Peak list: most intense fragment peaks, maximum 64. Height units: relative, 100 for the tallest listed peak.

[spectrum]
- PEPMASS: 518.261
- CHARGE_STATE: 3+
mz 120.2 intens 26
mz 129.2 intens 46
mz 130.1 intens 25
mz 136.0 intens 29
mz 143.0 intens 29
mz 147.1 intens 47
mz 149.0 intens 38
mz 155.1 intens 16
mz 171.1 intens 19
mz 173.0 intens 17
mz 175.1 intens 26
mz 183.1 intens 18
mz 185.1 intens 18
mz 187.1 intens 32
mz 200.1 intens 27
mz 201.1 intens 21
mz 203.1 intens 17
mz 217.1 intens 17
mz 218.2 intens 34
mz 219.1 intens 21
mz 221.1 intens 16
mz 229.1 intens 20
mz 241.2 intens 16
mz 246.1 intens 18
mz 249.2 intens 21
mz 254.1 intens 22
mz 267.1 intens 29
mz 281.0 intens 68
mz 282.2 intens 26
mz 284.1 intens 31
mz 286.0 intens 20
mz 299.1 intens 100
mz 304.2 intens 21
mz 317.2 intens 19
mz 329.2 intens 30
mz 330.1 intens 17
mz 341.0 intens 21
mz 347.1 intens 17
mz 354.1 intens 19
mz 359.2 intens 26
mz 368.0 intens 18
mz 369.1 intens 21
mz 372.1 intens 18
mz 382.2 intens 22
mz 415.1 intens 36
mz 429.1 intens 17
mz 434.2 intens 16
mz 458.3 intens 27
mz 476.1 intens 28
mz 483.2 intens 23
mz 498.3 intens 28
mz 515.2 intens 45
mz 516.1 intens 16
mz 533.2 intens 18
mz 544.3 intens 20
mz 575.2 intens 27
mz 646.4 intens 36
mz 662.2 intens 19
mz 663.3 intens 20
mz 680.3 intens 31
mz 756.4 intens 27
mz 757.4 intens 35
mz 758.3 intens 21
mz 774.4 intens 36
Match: QAVSM[+15.9949]FVQAVEEAK - very strong
Modifications: oxidation on M5 | Calculated monoisotopic mass: 1551.7603 Da | Matched intensity: 34% | Protein: Alpha-aminoadipic semialdehyde dehydrogenase (Aldh7a1, Q64057) | Position in protein: 376-389 | Species: Rattus norvegicus | Neutral mass: 1551.761 Da | Order not shown by the fragments: Q1-A2, S4-M5
Annotated peaks:
F immonium	120.2
y1-H2O	129.2
y1	147.1
b2	200.1
y2	218.2
b3	299.1
y3-H2O	329.2
y3	347.1
y4	476.1
b5-H2O	515.2
b5	533.2
y5	575.2
y6	646.4
b6-NH3	663.3
b6	680.3
y7	774.4

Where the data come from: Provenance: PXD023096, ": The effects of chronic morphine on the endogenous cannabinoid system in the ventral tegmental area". This sample is of Rattus norvegicus origin. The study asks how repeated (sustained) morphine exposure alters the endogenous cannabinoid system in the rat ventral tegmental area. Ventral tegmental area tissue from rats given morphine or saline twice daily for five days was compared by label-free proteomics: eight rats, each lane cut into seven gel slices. The sample: strain: Sprague Dawley; material: ventral tegmental area tissue; extract: RIPA lysate, SDS-PAGE in-gel trypsin digest. Data were collected on Orbitrap Fusion Lumos. The fragment scans are low resolution (about ±0.5 m/z).